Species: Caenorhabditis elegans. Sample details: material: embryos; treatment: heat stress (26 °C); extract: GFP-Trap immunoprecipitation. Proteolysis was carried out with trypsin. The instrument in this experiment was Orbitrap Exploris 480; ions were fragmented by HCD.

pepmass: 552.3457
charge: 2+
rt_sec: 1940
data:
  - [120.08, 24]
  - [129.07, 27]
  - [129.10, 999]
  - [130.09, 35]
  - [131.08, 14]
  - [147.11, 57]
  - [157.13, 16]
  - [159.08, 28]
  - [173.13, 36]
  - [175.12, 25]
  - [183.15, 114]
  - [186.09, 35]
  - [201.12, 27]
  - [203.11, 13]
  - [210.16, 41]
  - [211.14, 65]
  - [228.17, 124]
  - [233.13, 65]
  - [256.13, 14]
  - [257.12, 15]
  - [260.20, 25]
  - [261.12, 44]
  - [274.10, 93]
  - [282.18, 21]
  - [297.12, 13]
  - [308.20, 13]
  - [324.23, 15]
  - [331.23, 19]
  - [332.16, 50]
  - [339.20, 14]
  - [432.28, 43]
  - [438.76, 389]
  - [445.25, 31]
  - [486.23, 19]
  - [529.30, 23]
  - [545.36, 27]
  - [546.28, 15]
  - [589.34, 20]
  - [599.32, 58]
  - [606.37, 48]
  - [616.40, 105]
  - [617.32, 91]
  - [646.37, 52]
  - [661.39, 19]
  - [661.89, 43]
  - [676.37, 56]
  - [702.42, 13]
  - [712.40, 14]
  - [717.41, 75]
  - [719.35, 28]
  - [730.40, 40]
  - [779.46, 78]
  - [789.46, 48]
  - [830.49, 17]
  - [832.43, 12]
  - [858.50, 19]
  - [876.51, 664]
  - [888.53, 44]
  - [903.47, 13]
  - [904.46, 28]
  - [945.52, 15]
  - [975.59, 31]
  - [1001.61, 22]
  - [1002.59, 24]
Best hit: KVPYALTAIK (99%)
Modified residues: none
Formula: C53H90N12O13
Theoretical neutral mass: 1102.6750 Da
Precursor mass error: +1.6 ppm
Share of listed intensity explained: 67%
Backbone bonds with an ion: 9 of 9
Protein: Small ribosomal subunit protein uS13 (rps-18, O18240)
Residues: 25-34
Taxon: Caenorhabditis elegans
Precursor neutral mass: 1102.677 Da
Ion assignments: 147.11 [y1] | 260.20 [y2] | 331.23 [y3] | 432.28 [y4] | 545.36 [y5] | 616.40 [y6] | 779.46 [y7] | 876.51 [y8] | 438.76 [y8^2] | 975.59 [y9] | 228.17 [b2] | 129.10 [y1-H2O] | 130.09 [y1-NH3] | 858.50 [y8-H2O] | 210.16 [b2-H2O] | 211.14 [b2-NH3] | 308.20 [b3-NH3] | 233.13 [int. PY-CO] | 261.12 [int. PY] | 332.16 [int. PYA]